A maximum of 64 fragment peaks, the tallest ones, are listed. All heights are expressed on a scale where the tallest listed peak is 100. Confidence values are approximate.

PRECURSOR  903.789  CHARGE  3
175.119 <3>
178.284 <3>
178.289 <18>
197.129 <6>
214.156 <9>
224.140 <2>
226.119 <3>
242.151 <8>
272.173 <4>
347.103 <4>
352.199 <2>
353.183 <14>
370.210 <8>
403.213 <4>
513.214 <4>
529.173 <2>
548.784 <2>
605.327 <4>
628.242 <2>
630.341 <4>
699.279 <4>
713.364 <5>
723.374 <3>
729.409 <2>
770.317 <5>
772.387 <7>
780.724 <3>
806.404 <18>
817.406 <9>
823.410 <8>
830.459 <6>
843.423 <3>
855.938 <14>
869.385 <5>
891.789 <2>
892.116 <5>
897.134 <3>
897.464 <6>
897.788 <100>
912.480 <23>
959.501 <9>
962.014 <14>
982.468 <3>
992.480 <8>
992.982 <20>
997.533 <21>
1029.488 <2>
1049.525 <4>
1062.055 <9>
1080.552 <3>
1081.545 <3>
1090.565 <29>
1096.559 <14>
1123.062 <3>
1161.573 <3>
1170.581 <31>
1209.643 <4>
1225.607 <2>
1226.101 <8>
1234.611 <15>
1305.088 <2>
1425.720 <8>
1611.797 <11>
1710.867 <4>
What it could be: {"QLQC[Carbamidomethyl]GEAVLVWSELHETVNIMPR": "firm"}
Modifications: carbamidomethylation on C4
Elemental formula: C118H189N33O36S2
Theoretical neutral mass: 2708.3414 Da
Explained intensity: 80%
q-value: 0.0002
Precursor neutral mass: 2708.345 Da
Explained peaks: 175.119 [y1], 214.156 [a2], 224.140 [b2-18], 242.151 [b2], 272.173 [y2], 347.103 [int C[Carbamidomethyl]GE], 352.199 [b3-18], 353.183 [b3-17], 370.210 [b3], 403.213 [y3], 513.214 [b4-17], 548.784 [y9(2+)], 605.327 [y10(2+)], 630.341 [y5], 699.279 [b6-17], 713.364 [y12(2+)], 729.409 [y6], 770.317 [b7-17], 780.724 [y20(3+)], 806.404 [y13(2+)], 823.410 [y21(3+)], 830.459 [y7], 855.938 [y14(2+)], 869.385 [b8-17], 897.788 [parent-18(3+)], 912.480 [y15(2+)], 959.501 [y8], 962.014 [y16(2+)], 982.468 [b9-17], 997.533 [y17(2+)], 1062.055 [y18(2+)], 1080.552 [b10-18], 1081.545 [b10-17], 1090.565 [y19(2+)], 1096.559 [y9], 1161.573 [y20-18(2+)], 1170.581 [y20(2+)], 1209.643 [y10], 1225.607 [y21-18(2+)], 1226.101 [y21-17(2+)], 1234.611 [y21(2+)], 1425.720 [y12], 1611.797 [y13], 1710.867 [y14]

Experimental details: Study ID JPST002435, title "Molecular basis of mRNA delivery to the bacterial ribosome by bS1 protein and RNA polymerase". Sample origin: Escherichia coli. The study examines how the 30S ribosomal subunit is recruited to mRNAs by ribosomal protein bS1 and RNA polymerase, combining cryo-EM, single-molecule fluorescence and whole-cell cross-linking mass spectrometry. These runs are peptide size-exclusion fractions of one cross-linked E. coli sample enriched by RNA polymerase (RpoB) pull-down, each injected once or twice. Recorded for this sample: fraction: peptide SEC fraction 7. Protease: trypsin. The fragmentation method was HCD, and the measurements were made on Orbitrap Fusion Lumos.